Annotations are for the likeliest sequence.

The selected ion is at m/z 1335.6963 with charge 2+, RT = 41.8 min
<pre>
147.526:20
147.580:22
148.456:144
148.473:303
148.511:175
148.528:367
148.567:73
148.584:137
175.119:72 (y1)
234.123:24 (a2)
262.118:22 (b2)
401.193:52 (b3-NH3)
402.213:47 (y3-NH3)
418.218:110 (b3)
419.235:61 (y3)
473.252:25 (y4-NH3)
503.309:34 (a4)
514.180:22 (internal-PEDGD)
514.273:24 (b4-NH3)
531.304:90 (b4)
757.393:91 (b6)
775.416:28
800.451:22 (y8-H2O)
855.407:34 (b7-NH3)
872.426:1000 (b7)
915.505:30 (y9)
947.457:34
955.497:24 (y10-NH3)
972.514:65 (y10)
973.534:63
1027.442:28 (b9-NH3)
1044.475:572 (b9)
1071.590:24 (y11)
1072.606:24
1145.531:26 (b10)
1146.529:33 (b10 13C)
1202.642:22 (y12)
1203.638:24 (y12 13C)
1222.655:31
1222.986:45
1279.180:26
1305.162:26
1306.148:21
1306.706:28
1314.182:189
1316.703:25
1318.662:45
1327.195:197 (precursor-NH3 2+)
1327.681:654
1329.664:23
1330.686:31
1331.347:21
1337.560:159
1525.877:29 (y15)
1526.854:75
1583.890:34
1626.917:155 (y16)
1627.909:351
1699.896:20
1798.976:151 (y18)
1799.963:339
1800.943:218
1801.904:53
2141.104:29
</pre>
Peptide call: NFRLPEDGDTPIIMVGPGTGIAPFR, 0.99
Elemental formula: C120H188N32O35S; Theoretical neutral mass: 2669.3636 Da; Matched intensity: 45%; Backbone bonds with an ion: 13 of 24; Source protein: assimilatory sulfite reductase (NADPH) (Amuc_0631, B2UPJ1); Location: 222-246; Species: Akkermansia muciniphila

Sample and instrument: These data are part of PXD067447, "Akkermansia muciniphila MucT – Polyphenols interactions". The sample originates from Akkermansia muciniphila ATCC BAA-835. Sample conditions: strain: MucT (ATCC BAA-835); material: cells; medium: basal medium; treatment: vehicle control; time: 12 h. Proteolysis: trypsin. Acquisition: HCD on Orbitrap Exploris 480.